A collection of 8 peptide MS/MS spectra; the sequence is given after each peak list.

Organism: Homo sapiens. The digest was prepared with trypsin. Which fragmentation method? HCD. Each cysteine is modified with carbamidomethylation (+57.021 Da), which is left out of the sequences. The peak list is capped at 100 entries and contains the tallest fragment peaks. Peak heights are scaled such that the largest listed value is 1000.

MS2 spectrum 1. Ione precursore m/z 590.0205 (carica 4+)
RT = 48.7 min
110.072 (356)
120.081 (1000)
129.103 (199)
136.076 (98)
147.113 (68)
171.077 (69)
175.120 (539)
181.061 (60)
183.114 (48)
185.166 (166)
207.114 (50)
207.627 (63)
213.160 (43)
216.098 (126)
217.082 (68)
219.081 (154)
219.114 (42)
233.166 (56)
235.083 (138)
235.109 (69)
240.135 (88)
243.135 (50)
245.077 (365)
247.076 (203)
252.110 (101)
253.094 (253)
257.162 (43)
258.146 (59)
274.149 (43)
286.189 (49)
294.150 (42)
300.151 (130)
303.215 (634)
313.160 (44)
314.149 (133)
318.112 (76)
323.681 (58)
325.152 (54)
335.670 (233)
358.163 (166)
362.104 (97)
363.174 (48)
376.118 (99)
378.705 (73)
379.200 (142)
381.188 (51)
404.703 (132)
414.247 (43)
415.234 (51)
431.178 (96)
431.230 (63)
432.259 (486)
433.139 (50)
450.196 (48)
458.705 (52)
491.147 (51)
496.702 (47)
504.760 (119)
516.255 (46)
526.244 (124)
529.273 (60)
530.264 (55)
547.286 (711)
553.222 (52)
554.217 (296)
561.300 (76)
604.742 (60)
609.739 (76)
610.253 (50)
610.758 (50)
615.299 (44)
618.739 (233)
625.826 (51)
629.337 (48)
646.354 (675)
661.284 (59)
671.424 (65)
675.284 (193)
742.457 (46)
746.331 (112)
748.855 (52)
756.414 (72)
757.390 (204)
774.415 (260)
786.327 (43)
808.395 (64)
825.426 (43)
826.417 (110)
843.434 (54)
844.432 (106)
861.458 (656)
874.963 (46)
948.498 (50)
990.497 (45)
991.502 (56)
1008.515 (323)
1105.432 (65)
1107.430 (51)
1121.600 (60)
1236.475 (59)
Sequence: HDKYMADMDELFSQVDEKR
Reliability: 99%
Other contenders: nothing close
Precursor mass error: +2.8 ppm
Order taken from the database: H1-D2, Y4-A6
Fragment annotation: 110.072 is imm(H) | 120.081 is imm(F) | 136.076 is imm(Y) | 175.120 is y_1 | 207.114 is int FS-CO | 207.627 is y_3-H2O 2+ | 216.098 is int SQ | 217.082 is int DE-CO | 219.081 is int DM-CO | 235.083 is b_2-H2O | 235.109 is int FS | 240.135 is int EK-H2O | 243.135 is int EL | 245.077 is int DE | 247.076 is int DM | 253.094 is b_2 | 258.146 is int EK | 274.149 is y_4 2+ | 286.189 is y_2-NH3 | 303.215 is y_2 | 318.112 is int MAD | 323.681 is y_5 2+ | 358.163 is int DEL | 362.104 is int DMD | 363.174 is b_3-H2O | 376.118 is int MDE | 378.705 is y_6-H2O 2+ | 379.200 is y_6-NH3 2+ | 381.188 is b_3 | 414.247 is y_3-H2O | 415.234 is y_3-NH3 | 431.178 is b_7 2+ | 431.230 is y_7 2+ | 432.259 is y_3 | 433.139 is int ADMD | 491.147 is int DMDE | 496.702 is b_8 2+ | 504.760 is y_8 2+ | 526.244 is b_4-H2O | 529.273 is y_4-H2O | 530.264 is y_4-NH3 | 547.286 is y_4 | 554.217 is b_9 2+ | 561.300 is y_9 2+ | 609.739 is b_10-H2O 2+ | 618.739 is b_10 2+ | 625.826 is y_10 2+ | 646.354 is y_5 | 746.331 is b_6 | 748.855 is y_12 2+ | 757.390 is y_6-NH3 | 774.415 is y_6 | 843.434 is y_7-H2O | 861.458 is y_7 | 990.497 is y_8-H2O | 991.502 is y_8-NH3 | 1008.515 is y_8 | 1107.430 is b_9 | 1121.600 is y_9 | 1236.475 is b_10

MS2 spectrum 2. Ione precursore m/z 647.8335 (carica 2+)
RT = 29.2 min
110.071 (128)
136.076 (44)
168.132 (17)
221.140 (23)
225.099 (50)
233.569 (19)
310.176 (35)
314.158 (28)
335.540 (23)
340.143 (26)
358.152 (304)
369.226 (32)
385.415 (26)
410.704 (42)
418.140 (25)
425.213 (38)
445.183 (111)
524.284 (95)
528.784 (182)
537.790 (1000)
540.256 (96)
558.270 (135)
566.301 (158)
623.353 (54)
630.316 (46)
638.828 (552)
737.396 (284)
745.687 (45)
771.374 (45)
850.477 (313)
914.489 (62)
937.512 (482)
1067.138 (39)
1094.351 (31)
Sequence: YGHSINVVYSR
Reliability: 99%
Other contenders: nothing close
Precursor mass error: +4.5 ppm
Order taken from the database: Y9-R11
Fragment annotation: 110.071 is imm(H) | 136.076 is imm(Y) | 225.099 is int HS | 340.143 is b_3-H2O | 358.152 is b_3 | 425.213 is y_3 | 445.183 is b_4 | 524.284 is y_4 | 528.784 is y_9-H2O 2+ | 537.790 is y_9 2+ | 540.256 is b_5-H2O | 558.270 is b_5 | 566.301 is y_10 2+ | 623.353 is y_5 | 638.828 is precursor-H2O 2+ | 737.396 is y_6 | 771.374 is b_7 | 850.477 is y_7 | 937.512 is y_8

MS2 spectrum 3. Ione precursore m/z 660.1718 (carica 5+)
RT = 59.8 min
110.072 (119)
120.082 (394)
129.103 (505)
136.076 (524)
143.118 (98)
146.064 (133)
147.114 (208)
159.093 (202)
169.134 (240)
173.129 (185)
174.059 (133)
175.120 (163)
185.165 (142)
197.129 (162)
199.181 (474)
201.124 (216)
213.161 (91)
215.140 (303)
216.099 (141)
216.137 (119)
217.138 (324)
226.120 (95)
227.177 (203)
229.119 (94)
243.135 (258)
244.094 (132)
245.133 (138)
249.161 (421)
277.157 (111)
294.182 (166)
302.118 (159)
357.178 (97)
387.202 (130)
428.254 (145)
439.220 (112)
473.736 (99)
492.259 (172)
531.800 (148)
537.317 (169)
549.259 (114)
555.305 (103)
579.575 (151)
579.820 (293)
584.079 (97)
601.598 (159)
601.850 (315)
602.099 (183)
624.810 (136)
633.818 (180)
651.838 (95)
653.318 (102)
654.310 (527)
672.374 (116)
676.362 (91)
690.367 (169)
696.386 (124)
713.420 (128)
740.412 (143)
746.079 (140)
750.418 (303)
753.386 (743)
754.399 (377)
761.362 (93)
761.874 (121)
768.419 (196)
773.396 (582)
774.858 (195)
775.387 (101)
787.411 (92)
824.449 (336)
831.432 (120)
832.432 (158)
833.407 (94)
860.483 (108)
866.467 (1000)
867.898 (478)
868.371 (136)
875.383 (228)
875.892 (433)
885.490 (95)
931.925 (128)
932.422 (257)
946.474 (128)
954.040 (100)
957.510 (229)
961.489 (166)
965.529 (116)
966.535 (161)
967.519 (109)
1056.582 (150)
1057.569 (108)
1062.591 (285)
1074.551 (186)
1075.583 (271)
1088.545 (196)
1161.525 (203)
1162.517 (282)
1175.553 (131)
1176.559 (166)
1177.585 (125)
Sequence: (+42.01)-MQIIRHSEQTLKTALISKNPVLVSQYEK
Reliability: 90%
Other contenders: nothing close
Precursor mass error: +8.0 ppm
Order taken from the database: I3-T10, T13-I16, S17-N19, S24-Q25, Y26-E27
Fragment annotation: 110.072 is imm(H) | 129.103 is y_1-H2O | 136.076 is imm(Y) | 146.064 is a_1 | 147.114 is y_1 | 174.059 is b_1 | 302.118 is b_2 | 387.202 is a_3 | 428.254 is int LVSQ | 439.220 is y_3 | 531.800 is y_9 2+ | 549.259 is y_4-H2O | 579.820 is y_10-H2O 2+ | 624.810 is b_10-H2O 2+ | 633.818 is b_10 2+ | 654.310 is y_5 | 690.367 is b_11 2+ | 696.386 is y_12 2+ | 753.386 is y_6 | 754.399 is b_12 2+ | 831.432 is b_14-H2O 2+ | 866.467 is y_7 | 965.529 is y_8 | 1062.591 is y_9

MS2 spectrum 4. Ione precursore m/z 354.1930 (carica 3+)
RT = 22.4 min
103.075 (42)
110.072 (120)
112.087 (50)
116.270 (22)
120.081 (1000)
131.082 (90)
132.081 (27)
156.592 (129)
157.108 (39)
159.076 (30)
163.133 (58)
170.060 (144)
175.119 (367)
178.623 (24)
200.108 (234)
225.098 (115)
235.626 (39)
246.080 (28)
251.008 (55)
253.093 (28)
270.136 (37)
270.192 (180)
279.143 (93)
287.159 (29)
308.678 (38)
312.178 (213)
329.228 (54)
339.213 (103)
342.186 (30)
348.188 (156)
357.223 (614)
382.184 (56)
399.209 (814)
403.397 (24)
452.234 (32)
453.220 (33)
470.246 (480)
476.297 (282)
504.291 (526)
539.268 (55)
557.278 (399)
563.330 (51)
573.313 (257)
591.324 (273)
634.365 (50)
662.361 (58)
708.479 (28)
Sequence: RISFSASHR
Reliability: 99%
Other contenders: nothing close
Precursor mass error: -0.2 ppm
Order taken from the database: R1-I2
Fragment annotation: 110.072 is imm(H) | 112.087 is imm(R-NH3) | 120.081 is imm(F) | 131.082 is int SA-CO | 156.592 is y_2 2+ | 157.108 is y_1-H2O | 159.076 is int SA | 175.119 is y_1 | 200.108 is y_3 2+ | 225.098 is int SH | 235.626 is y_4 2+ | 270.136 is y_5-H2O 2+ | 270.192 is b_2 | 279.143 is y_5 2+ | 287.159 is b_5-H2O 2+ | 312.178 is y_2 | 329.228 is a_3 | 339.213 is b_3-H2O | 348.188 is precursor-H2O 3+ | 357.223 is b_3 | 382.184 is y_3-NH3 | 399.209 is y_3 | 452.234 is y_4-H2O | 453.220 is y_4-NH3 | 470.246 is y_4 | 476.297 is a_4 | 504.291 is b_4 | 539.268 is y_5-H2O | 557.278 is y_5 | 563.330 is a_5 | 573.313 is b_5-H2O | 591.324 is b_5 | 634.365 is a_6 | 662.361 is b_6

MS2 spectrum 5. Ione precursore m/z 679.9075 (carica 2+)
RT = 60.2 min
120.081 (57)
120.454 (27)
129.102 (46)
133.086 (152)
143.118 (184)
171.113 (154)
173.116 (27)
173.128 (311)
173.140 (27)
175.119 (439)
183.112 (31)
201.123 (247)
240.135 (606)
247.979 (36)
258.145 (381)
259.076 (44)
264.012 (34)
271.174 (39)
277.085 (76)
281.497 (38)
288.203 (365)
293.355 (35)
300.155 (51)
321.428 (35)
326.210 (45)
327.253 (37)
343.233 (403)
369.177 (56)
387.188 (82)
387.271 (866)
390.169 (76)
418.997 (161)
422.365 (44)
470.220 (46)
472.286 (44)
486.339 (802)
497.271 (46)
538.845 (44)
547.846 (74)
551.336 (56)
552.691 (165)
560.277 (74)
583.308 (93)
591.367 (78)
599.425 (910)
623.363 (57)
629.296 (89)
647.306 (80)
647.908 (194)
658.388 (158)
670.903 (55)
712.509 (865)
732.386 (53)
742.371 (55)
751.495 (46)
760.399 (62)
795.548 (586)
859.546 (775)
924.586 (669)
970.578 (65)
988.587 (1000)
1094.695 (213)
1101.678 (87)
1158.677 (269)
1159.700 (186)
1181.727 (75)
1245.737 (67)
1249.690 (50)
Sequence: LSGLEM(+15.99)LLVVIR
Reliability: 99%
Other contenders: nothing close
Precursor mass error: +0.1 ppm
Order taken from the database: none
Fragment annotation: 143.118 is int GL-CO | 171.113 is int GL | 173.128 is a_2 | 175.119 is y_1 | 183.112 is b_2-H2O | 201.123 is b_2 | 240.135 is b_3-H2O | 258.145 is b_3 | 259.076 is int EM(+15.99)-H2O | 271.174 is y_2-NH3 | 277.085 is int EM(+15.99) | 288.203 is y_2 | 300.155 is int GLE | 387.188 is int SGLE | 387.271 is y_3 | 390.169 is int LEM(+15.99) | 486.339 is y_4 | 551.336 is y_9 2+ | 583.308 is b_6-CH4SO | 591.367 is y_11-CH4SO 2+ | 599.425 is y_5 | 623.363 is y_11 2+ | 629.296 is b_6-H2O | 647.306 is b_6 | 647.908 is precursor-CH4SO 2+ | 670.903 is precursor-H2O 2+ | 712.509 is y_6 | 760.399 is b_7 | 795.548 is y_7-CH4SO | 859.546 is y_7 | 924.586 is y_8-CH4SO | 970.578 is y_8-H2O | 988.587 is y_8 | 1094.695 is y_10-CH4SO | 1101.678 is y_9 | 1181.727 is y_11-CH4SO | 1245.737 is y_11

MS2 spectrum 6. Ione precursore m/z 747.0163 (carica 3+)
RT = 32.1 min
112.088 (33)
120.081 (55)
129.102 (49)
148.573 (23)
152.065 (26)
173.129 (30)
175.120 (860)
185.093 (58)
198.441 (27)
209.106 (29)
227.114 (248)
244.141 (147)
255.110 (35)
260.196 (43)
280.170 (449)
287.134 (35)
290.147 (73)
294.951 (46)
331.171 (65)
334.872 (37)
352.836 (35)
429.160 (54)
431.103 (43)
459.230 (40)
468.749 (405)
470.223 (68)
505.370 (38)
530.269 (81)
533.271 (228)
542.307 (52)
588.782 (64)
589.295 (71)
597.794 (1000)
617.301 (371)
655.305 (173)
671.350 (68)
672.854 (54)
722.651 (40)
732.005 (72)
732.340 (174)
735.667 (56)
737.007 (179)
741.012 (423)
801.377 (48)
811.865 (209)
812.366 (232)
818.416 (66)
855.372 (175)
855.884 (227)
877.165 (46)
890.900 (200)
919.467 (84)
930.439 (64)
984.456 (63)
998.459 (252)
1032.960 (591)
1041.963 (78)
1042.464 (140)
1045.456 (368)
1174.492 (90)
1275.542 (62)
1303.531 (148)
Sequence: SRSQASPSEDEETFELRDR
Reliability: 99%
Other contenders: nothing close
Precursor mass error: +5.4 ppm
Order taken from the database: S1-R2, P7-S8, T13-E15, L16-R17
Fragment annotation: 112.088 is imm(R-NH3) | 120.081 is imm(F) | 175.120 is y_1 | 185.093 is int SP | 227.114 is b_2-NH3 | 244.141 is b_2 | 280.170 is y_4 2+ | 287.134 is int SQA | 290.147 is y_2 | 331.171 is b_3 | 429.160 is int PSED | 459.230 is b_4 | 468.749 is y_7 2+ | 530.269 is b_5 | 533.271 is y_8 2+ | 542.307 is y_4-NH3 | 588.782 is y_9-H2O 2+ | 597.794 is y_9 2+ | 617.301 is b_6 | 655.305 is y_10 2+ | 671.350 is y_5-NH3 | 741.012 is precursor-H2O 3+ | 801.377 is b_8 | 811.865 is y_13 2+ | 812.366 is y_13 2+ isotope | 818.416 is y_6-NH3 | 855.372 is y_14 2+ | 890.900 is y_15 2+ | 919.467 is y_7-NH3 | 930.439 is b_9 | 998.459 is y_17 2+ | 1032.960 is b_18 2+ | 1045.456 is b_10 | 1174.492 is b_11 | 1275.542 is a_12 | 1303.531 is b_12

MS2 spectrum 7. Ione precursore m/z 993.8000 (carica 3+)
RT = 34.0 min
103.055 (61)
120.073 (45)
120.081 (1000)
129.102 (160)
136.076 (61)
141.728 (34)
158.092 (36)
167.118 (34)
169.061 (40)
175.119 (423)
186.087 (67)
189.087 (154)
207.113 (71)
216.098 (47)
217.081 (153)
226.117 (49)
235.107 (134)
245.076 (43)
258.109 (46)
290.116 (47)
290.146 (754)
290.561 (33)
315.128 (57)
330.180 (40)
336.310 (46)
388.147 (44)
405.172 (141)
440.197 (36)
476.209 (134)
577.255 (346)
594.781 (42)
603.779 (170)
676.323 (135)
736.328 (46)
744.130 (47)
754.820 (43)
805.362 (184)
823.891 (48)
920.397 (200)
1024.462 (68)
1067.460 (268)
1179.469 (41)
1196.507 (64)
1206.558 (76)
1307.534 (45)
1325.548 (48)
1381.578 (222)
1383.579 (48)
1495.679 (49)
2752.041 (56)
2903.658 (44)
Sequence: SESTFKNTEISFILGQEFDEVTADDR via the M+1 peak
Reliability: 90%
Other contenders: nothing close
Order taken from the database: S1-E2, S3-E9, I10-L14, G15-Q16
Fragment annotation: 120.081 is imm(F) | 158.092 is y_1-NH3 | 175.119 is y_1 | 186.087 is int GQ | 189.087 is a_2 | 207.113 is int SF-CO | 216.098 is int NT | 217.081 is b_2 | 235.107 is int SF | 245.076 is int DE | 258.109 is int QE | 290.146 is y_2 | 315.128 is int GQE | 388.147 is y_3-NH3 | 405.172 is y_3 | 476.209 is y_4 | 577.255 is y_5 | 603.779 is b_11-H2O 2+ | 676.323 is y_6 | 805.362 is y_7 | 920.397 is y_8 | 1024.462 is b_9 | 1067.460 is y_9 | 1179.469 is y_10-NH3 | 1196.507 is y_10 | 1206.558 is b_11-H2O | 1307.534 is y_11-NH3 | 1381.578 is y_12

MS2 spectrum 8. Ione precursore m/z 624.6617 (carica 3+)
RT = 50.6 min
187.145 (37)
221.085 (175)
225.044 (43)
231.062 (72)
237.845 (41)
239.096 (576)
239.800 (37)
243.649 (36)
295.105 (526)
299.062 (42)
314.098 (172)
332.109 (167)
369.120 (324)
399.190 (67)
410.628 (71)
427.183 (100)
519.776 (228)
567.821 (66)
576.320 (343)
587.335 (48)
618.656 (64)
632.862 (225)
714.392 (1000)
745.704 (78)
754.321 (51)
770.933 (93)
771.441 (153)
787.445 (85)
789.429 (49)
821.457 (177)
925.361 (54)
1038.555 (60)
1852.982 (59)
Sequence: N(+0.98)DTIYILGGHSLANNIR
Reliability: 99%
Other contenders: nothing close
Precursor mass error: +5.1 ppm
Order taken from the database: N1-D2, G8-H10, S11-R17
Fragment annotation: 231.062 is b_2 | 314.098 is b_3-H2O | 332.109 is b_3 | 427.183 is b_4-H2O | 519.776 is y_10 2+ | 576.320 is y_11 2+ | 618.656 is precursor-H2O 3+ | 632.862 is y_12 2+ | 714.392 is y_13 2+ | 770.933 is y_14 2+ | 771.441 is y_14 2+ isotope | 787.445 is y_7 | 821.457 is y_15 2+ | 1038.555 is y_10